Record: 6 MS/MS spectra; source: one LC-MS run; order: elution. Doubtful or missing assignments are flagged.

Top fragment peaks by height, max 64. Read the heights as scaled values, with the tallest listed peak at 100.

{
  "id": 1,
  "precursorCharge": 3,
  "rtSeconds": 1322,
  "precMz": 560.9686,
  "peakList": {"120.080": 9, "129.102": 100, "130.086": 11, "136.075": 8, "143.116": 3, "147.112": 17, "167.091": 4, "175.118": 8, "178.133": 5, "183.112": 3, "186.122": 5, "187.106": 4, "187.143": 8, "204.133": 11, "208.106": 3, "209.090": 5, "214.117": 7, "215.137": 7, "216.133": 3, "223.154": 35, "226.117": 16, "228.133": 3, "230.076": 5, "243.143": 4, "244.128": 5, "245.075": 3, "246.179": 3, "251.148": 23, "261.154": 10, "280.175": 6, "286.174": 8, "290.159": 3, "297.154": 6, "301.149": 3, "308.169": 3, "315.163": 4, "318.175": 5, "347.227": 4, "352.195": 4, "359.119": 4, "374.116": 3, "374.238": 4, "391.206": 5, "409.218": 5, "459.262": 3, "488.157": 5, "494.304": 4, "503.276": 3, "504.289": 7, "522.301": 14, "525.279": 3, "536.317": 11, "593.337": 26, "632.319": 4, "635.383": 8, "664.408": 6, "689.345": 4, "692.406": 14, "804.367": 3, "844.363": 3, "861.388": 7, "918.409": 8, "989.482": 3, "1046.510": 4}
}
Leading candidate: (cam)-HITLAVKNDEELNK
How sure: 70%
Alternative assignments: H(cam)ITLAVKNDEELNK [5%]
Marked peaks for the first candidate: 147.112 y1 | 261.154 y2 | 374.238 y3 | 503.276 y4 | 632.319 y5 | 861.388 y7 | 989.482 y8 | 308.169 b2 | 409.218 b3 | 522.301 b4 | 593.337 b5 | 692.406 b6 | 129.102 y1-H2O | 130.086 y1-NH3 | 243.143 y2-H2O | 244.128 y2-NH3 | 844.363 y7-NH3 | 290.159 b2-H2O | 391.206 b3-H2O | 504.289 b4-H2O | 459.262 b8-NH3++ | 167.091 a1 | 280.175 a2 | 494.304 a4 | 664.408 a6 | 286.174 internal TLA | 359.119 internal NDE | 374.116 internal DEE | 488.157 internal NDEE

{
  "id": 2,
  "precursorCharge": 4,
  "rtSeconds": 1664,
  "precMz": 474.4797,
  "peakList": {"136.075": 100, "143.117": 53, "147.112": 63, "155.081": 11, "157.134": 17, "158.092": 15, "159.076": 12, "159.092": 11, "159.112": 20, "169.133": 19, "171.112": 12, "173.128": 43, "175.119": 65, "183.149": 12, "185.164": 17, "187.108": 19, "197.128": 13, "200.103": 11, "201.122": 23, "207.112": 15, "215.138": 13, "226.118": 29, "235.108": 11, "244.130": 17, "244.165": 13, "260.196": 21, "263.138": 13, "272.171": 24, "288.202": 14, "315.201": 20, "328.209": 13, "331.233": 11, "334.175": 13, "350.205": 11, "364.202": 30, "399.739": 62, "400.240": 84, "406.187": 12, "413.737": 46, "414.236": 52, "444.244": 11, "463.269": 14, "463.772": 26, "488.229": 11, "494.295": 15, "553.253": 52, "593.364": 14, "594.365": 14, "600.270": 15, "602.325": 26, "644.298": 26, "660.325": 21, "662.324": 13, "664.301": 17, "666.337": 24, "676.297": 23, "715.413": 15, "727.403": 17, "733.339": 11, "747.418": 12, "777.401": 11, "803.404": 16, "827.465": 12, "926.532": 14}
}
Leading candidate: VSDKIAQM(ox)SDHIFAC(cam)R via the M+1 peak
How sure: 85%
Alternative assignments: none in contention
Marked peaks: 175.119 y1 | 406.187 y3 | 553.253 y4 | 666.337 y5 | 803.404 y6 | 676.297 y11++ | 187.108 b2 | 158.092 y1-NH3 | 644.298 y11-CH4SO++ | 662.324 b12-H2O++ | 159.112 a2

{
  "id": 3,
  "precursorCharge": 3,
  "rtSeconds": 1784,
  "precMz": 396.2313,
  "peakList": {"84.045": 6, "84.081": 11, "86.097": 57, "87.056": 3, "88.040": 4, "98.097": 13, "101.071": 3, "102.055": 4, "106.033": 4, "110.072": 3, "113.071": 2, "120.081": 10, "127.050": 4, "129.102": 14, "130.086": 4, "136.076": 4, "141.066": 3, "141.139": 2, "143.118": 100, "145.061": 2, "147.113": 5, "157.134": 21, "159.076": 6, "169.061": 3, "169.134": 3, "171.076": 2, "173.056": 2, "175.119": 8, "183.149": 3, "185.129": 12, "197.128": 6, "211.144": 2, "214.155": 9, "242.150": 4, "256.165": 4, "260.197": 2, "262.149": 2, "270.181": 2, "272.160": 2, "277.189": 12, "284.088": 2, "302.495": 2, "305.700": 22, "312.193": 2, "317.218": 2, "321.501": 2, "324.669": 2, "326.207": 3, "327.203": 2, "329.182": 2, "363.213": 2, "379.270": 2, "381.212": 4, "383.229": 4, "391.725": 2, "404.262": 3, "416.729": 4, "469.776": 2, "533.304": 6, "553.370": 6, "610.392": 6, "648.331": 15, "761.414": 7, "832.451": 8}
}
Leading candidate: (cam)-LALAIDETKR
How sure: 60%
Alternative assignments: none in contention
Marked peaks: 175.119 y1 | 404.262 y3 | 533.304 y4 | 648.331 y5 | 324.669 y5++ | 761.414 y6 | 381.212 y6++ | 832.451 y7 | 416.729 y7++ | 242.150 b2 | 143.118 a1 | 214.155 a2 | 157.134 internal AL-CO | 185.129 internal AL | 256.165 internal ALA | 84.045 E-H2O immonium | 84.081 K-NH3 immonium | 86.097 L/I immonium | 88.040 D immonium | 102.055 E immonium

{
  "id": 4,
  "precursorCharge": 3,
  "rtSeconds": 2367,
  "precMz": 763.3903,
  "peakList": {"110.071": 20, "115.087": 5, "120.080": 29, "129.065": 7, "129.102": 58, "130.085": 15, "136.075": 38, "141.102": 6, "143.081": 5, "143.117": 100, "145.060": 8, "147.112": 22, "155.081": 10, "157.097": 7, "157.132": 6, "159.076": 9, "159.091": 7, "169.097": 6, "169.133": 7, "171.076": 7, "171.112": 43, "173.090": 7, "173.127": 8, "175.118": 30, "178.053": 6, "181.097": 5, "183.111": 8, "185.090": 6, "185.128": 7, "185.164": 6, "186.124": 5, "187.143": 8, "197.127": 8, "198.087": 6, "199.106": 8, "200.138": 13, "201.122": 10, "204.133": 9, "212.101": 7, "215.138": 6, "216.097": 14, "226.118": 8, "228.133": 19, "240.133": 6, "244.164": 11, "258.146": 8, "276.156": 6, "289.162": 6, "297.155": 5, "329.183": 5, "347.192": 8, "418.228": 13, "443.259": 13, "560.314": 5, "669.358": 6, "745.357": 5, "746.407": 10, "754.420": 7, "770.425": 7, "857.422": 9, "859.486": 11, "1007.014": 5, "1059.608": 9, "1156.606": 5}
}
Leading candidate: no peptide assigned

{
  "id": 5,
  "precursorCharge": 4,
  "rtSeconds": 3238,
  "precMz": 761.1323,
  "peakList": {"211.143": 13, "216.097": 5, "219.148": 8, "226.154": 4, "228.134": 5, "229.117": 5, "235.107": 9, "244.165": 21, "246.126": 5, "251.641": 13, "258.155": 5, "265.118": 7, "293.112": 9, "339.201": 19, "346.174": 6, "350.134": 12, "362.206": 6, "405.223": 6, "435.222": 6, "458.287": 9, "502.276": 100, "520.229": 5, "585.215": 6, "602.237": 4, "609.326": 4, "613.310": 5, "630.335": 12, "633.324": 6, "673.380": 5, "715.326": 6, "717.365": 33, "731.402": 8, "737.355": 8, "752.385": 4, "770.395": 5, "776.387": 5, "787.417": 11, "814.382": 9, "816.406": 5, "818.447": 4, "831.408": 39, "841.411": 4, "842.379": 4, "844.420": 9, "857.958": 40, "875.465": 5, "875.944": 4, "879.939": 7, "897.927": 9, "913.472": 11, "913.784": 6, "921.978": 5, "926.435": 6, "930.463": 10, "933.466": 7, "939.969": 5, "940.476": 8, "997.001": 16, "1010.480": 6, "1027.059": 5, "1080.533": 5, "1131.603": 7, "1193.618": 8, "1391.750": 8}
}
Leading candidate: unassigned

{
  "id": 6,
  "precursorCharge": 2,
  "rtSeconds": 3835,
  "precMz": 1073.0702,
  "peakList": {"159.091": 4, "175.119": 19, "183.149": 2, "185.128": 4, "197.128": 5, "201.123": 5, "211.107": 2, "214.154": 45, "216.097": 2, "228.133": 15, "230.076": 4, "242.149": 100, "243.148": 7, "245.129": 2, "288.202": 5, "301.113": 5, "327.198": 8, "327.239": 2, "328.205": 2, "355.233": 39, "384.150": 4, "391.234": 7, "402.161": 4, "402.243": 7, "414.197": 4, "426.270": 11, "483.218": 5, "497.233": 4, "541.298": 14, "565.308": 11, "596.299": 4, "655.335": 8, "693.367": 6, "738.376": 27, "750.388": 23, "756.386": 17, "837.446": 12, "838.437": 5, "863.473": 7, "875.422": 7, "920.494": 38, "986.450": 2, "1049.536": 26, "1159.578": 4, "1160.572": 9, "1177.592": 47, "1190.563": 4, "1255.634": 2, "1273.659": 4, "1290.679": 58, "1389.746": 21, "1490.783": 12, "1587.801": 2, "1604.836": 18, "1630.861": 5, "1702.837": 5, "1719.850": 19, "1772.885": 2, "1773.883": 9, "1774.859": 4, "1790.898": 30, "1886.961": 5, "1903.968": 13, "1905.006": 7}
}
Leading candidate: (cam)-IAIADNTVIQEGLGQYNIR
How sure: 75%
Alternative assignments: none in contention
Marked peaks: 175.119 y1 | 288.202 y2 | 402.243 y3 | 565.308 y4 | 693.367 y5 | 750.388 y6 | 863.473 y7 | 920.494 y8 | 1049.536 y9 | 1177.592 y10 | 1290.679 y11 | 1389.746 y12 | 1490.783 y13 | 1604.836 y14 | 1719.850 y15 | 1790.898 y16 | 1903.968 y17 | 242.149 b2 | 355.233 b3 | 426.270 b4 | 541.298 b5 | 655.335 b6 | 756.386 b7 | 1159.578 y10-H2O | 1160.572 y10-NH3 | 1273.659 y11-NH3 | 1587.801 y14-NH3 | 1702.837 y15-NH3 | 1772.885 y16-H2O | 1773.883 y16-NH3 | 1886.961 y17-NH3 | 738.376 b7-H2O | 837.446 b8-H2O | 214.154 a2 | 327.239 a3 | 185.128 internal AI | 201.123 internal TV | 216.097 internal NT | 228.133 internal NI | 230.076 internal DN | 301.113 internal ADN | 402.161 internal ADNT | 414.197 internal IADN

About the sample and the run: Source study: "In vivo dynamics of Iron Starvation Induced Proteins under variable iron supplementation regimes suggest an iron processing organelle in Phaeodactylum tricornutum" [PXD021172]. Species of origin: Phaeodactylum tricornutum. The sample: material: cells. The protease here was trypsin. The measurements were made on Q Exactive Plus.